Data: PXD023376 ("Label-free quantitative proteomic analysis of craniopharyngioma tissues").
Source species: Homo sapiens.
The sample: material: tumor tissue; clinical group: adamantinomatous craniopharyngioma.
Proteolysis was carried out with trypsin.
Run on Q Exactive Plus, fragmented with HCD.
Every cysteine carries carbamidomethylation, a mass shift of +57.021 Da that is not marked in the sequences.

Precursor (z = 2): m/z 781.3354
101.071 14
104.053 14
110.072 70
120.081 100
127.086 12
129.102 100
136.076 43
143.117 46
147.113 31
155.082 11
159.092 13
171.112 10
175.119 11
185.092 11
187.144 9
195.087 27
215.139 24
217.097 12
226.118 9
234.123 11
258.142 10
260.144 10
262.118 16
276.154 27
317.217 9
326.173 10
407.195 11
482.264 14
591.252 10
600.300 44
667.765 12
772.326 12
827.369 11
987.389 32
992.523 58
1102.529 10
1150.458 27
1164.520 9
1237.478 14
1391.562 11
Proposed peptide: GLGPSYCSFGEMKE
Conf.: 99%
Mods: only the fixed ones | Chemical formula: C67H100N16O23S2 | Calculated monoisotopic mass: 1560.6589 Da | Mass error: -1.7 ppm | Matched intensity: 45% | Bonds covered: 8 of 13 | Taxon: Homo sapiens
Fragment annotation: imm F 120.081, a2 143.117, imm Y 136.076, y8 987.389, y2 276.154, y9 1150.458, imm M 104.053, y10 1237.478, y11²⁺ 667.765, GP-CO internal 127.086, precursor-H2O²⁺ 772.326, GP internal 155.082, y3 407.195, PS internal 185.092, y7 827.369, y12 1391.562, MK internal 260.144, y2-H2O 258.142, b2 171.112